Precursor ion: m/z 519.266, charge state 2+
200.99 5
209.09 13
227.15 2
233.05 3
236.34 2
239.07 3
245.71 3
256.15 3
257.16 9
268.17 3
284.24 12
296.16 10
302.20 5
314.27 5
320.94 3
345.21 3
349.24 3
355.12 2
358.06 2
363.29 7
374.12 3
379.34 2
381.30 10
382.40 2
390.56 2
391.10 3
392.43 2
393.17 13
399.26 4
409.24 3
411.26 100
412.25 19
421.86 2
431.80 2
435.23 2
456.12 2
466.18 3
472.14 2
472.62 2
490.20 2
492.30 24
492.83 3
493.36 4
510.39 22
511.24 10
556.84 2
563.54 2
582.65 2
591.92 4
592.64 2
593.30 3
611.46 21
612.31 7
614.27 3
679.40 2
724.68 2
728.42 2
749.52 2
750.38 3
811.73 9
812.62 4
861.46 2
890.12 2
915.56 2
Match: EPSITVPGTH (99%)
Modified residues: none | Chemical formula: C45H72N12O16 | Theoretical neutral mass: 1036.5189 Da | Cleavages seen: 4 of 9 | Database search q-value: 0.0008 | Measured neutral mass: 1036.517 Da | Stretches of unproven order: E1-P2, S3-I4, T5-V6, P7-G8, T9-H10
Assignments: {"209.09": "b2-H2O", "257.16": "y2", "296.16": "b3-H2O or y3-H2O", "399.26": "a4", "409.24": "b4-H2O", "411.26": "y4", "412.25": "y4 M+1", "492.30": "y5-H2O", "611.46": "y6", "612.31": "y6 M+1", "811.73": "y8", "812.62": "y8 M+1"}

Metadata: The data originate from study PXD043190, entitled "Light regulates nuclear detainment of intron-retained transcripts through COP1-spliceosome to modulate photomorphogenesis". Sample from Arabidopsis thaliana. Experimental condition: genotype: DCS4 overexpression (Flag tag); treatment: immunoprecipitation bait DCS4 (Flag tag). Enzyme: trypsin. The instrument in this experiment was Orbitrap Fusion; ions were fragmented by HCD. Fragment masses are of low resolution, good to about 0.5 m/z.